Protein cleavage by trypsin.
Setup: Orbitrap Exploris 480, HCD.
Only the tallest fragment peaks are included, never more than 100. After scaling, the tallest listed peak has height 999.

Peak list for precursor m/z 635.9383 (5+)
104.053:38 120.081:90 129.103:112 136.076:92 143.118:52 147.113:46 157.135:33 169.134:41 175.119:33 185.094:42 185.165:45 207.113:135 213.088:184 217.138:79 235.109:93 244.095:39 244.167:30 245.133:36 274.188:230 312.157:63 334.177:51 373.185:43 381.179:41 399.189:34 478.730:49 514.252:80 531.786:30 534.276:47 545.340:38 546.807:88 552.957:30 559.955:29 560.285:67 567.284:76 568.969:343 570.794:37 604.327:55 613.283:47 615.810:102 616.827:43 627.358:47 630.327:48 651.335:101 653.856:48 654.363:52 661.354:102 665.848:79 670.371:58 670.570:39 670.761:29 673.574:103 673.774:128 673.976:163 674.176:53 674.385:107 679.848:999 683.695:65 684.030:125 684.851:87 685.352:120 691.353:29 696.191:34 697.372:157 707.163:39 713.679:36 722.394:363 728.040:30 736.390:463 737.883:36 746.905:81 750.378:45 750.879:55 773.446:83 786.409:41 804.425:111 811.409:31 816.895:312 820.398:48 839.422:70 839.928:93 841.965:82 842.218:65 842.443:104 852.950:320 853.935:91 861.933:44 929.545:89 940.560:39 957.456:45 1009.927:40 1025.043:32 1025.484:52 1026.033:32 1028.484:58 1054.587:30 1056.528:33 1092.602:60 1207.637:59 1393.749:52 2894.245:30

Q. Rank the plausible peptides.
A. TRDERPLAAGYAGIPDVSVDYGVVEKLER
Certainty: 0.99

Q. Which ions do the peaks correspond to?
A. 136.076 (Y immonium); 175.119 (y1); 185.094 (int PD-CO); 207.113 (int YA-CO); 213.088 (int PD); 235.109 (int YA); 312.157 (int PDV); 373.185 (b3); 399.189 (int PDVS); 534.276 (b10²⁺); 545.340 (y4); 546.807 (y9²⁺); 568.969 (y15³⁺); 604.327 (y10²⁺); 613.283 (int PDVSVD); 615.810 (b11²⁺); 651.335 (b12²⁺); 653.856 (y11²⁺); 654.363 (y11²⁺ M+1); 674.385 (y5); 679.848 (b13²⁺); 697.372 (y12²⁺); 736.390 (b14²⁺); 746.905 (y13²⁺); 773.446 (y6); 804.425 (y14²⁺); 842.443 (b16²⁺); 852.950 (y15²⁺); 929.545 (y8); 1092.602 (y9); 1207.637 (y10); 1393.749 (y12)

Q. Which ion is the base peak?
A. Peak m/z 679.848 -> b13²⁺: the first 13 residues (TRDERPLAAGYAG), charge 2+.

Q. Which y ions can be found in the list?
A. y1, y4, y5, y6, y8, y9, y10, y11, y12, y13, y14 and y15.